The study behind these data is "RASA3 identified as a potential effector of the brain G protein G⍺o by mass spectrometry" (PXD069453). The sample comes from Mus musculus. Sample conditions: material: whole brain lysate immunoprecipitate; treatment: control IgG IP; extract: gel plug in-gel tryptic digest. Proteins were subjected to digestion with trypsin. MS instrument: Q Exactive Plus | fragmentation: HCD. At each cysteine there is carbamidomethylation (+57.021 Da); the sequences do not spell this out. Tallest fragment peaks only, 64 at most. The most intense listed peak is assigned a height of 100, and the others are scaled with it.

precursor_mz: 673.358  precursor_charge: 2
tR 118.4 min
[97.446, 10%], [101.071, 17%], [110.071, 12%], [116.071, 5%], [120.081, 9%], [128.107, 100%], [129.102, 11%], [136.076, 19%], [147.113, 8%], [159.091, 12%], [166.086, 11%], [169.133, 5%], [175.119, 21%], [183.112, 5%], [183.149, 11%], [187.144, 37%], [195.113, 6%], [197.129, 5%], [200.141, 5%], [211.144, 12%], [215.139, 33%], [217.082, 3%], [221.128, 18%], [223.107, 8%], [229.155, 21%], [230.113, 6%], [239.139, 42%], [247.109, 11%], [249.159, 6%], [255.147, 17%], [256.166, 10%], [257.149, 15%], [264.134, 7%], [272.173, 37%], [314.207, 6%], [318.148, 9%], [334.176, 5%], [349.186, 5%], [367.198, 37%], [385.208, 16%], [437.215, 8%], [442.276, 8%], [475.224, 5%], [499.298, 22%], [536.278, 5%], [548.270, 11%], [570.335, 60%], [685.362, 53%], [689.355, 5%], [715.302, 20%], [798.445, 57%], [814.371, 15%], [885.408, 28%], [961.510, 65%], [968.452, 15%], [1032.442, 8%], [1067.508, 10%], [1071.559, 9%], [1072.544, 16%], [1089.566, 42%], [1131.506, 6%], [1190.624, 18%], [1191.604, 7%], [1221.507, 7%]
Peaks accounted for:
ion	m/z
immonium Q	101.071
a1	128.107
immonium Y	136.076
y1	175.119
int IP-CO	183.149
int IP	211.144
a2	229.155
int TQ	230.113
b2-H2O	239.139
y2-NH3	255.147
b2	257.149
y2	272.173
y7-H2O(2+)	334.176
b3-H2O	367.198
b3	385.208
y4	442.276
y5	499.298
y10-H2O(2+)	536.278
b4	548.270
y6	570.335
y7	685.362
y8	798.445
y9	961.510
y10-H2O	1071.559
y10-NH3	1072.544
y10	1089.566
y11	1190.624
ID: (ac)-ITQYLDAGGIPR
Confidence: highly likely
Share of listed intensity explained: 66%
Bond coverage: 10 of 11
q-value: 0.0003
Protein match: Calcium/calmodulin-dependent protein kinase type II subunit alpha (Camk2a, P11798)
Residues whose order the peaks leave open: G9-I10